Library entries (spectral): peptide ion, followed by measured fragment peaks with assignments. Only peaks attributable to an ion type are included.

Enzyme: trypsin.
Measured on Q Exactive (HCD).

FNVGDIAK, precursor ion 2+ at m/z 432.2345
200.140 | 32 [y2-H2O]
201.124 | 84 [y2-NH3]
218.151 | 100 [y2]
234.124 | 30 [a2]
245.094 | 52 [b2-NH3]
262.119 | 79 [b2]
272.127 | 65 [internal VGD]
286.141 | 43 [internal GDI]
331.235 | 86 [y3]
386.168 | 24 [internal NVGD]
401.179 | 22 [b4-NH3]
418.205 | 66 [b4]
446.263 | 22 [y4]
503.283 | 85 [y5]
602.350 | 71 [y6]
699.367 | 43 [y7-NH3]
Reliability: 0.99